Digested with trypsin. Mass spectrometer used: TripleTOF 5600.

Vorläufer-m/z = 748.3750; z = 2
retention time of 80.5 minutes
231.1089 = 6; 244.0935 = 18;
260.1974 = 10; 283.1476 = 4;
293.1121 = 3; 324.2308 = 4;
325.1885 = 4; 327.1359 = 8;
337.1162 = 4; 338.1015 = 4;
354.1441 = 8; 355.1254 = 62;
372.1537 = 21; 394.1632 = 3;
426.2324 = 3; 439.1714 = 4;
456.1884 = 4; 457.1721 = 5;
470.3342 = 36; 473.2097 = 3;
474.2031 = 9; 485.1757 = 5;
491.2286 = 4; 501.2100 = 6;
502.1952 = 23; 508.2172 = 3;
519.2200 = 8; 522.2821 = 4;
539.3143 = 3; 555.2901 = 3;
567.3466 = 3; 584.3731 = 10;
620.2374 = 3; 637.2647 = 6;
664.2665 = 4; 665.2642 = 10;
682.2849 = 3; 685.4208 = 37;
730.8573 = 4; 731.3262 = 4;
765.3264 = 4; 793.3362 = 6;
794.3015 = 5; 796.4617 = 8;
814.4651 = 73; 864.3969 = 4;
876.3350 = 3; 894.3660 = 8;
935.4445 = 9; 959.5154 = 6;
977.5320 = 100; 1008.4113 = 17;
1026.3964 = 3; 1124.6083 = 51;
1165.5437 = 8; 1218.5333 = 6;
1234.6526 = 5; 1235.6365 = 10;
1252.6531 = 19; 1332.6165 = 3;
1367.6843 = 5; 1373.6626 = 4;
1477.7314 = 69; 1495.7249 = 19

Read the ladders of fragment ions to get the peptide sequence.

Precursor m/z = 748.3750, charge = 2+, neutral mass = 1494.735 Da.

y ladder (C-terminus first), start = water + proton (19.018):
y2 260.1974: +241.1796 = a gap that may be K + L/I (this step gives no order)
y4 470.3342: +210.1368 = a gap that may be L/I + P (this step gives no order)
y5 584.3731: +114.0389 = N
y6 685.4208: +101.0477 = T
y7 814.4651: +129.0443 = E
y8 977.5320: +163.0669 = Y
y9 1124.6083: +147.0763 = F
y10 1252.6531: +128.0448 = Q
y11 1367.6843: +115.0312 = D
Between the last y ion and the whole peptide (MH+): 128.06 = Q

Series: b; read from: N-terminus; start: a proton (1.007):
b2 244.0935: +243.0862 = a gap that may be D + Q, or E + N, or G + W (this step gives no order)
b3 372.1537: +128.0602 = Q
b4 519.2200: +147.0663 = F
b5 682.2849: +163.0649 = Y

Sequence with mass gaps: QDQFYETN<210.1368><241.1796>.

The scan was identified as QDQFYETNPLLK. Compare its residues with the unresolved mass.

- PL: calculated 210.137, observed 210.1368
- LK: calculated 241.179, observed 241.1796
Its calculated mass is 1494.735 Da, and the precursor gives 1494.735.

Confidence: firm
Marked peaks: 977.53 is y8 | 814.47 is y7 | 355.13 is b3-NH3 | 1124.61 is y9 | 685.42 is y6 | 470.33 is y4 | 502.20 is b4-NH3 | 372.15 is b3 | 1252.65 is y10 | 244.09 is b2 | 1008.41 is b8-H2O | 665.26 is b5-NH3 | 1235.64 is y10-NH3 | 260.20 is y2 | 584.37 is y5 | 354.14 is b3-H2O | 519.22 is b4 | 894.37 is b7-H2O | 796.46 is y7-H2O | 501.21 is b4-H2O | 1218.53 is b10-H2O | 959.52 is y8-H2O | 1367.68 is y11 | 794.30 is b6-NH3 | 1234.65 is y10-H2O | 324.23 is int PLL | 491.23 is a4 | 325.19 is int NPL | 664.27 is b5-H2O | 682.28 is b5 | 293.11 is int YE | 426.23 is int TNPL | 1332.62 is b11-NH3 | 567.35 is y5-NH3 | 394.16 is int YET